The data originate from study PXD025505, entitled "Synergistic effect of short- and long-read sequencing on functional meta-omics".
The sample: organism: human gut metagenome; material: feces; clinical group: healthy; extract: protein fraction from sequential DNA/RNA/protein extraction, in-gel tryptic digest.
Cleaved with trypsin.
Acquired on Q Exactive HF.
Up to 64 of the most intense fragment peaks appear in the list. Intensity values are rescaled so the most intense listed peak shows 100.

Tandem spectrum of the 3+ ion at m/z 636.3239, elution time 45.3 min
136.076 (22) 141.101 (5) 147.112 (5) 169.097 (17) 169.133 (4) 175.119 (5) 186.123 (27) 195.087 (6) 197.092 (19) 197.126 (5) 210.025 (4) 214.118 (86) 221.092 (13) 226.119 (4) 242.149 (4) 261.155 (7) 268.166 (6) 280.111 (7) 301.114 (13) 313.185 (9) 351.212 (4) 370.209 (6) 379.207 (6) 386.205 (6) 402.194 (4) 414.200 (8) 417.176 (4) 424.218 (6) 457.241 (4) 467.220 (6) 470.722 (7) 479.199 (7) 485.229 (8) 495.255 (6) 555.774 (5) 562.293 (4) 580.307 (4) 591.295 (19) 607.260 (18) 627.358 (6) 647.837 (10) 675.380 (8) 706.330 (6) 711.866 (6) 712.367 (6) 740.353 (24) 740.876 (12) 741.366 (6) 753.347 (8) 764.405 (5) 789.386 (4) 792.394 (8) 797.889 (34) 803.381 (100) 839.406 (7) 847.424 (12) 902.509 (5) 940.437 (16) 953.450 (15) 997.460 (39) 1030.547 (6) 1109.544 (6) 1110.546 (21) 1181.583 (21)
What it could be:
1) VNVN(deam)GGAIALGHPVGASGC(cam)R [75%]
2) another sequence or form [25%]
Fragment matches:
- 175.119: y1
- 479.199: y4
- 607.260: y6
- 706.330: y7
- 803.381: y8
- 402.194: y8²⁺
- 940.437: y9
- 470.722: y9²⁺
- 997.460: y10
- 1110.546: y11
- 555.774: y11²⁺
- 1181.583: y12
- 591.295: y12²⁺
- 647.837: y13²⁺
- 711.866: y15²⁺
- 797.889: y17²⁺
- 847.424: y18²⁺
- 214.118: b2
- 313.185: b3
- 485.229: b5
- 197.092: b2-NH3
- 467.220: b5-H2O
- 186.123: a2
- 457.241: a5
- 169.133: internal PV-CO
- 195.087: internal GH
- 197.126: internal PV
- 242.149: internal GAI
- 301.114: internal N(deam)GGA
- 379.207: internal ALGH
- 712.367: y15²⁺ iso1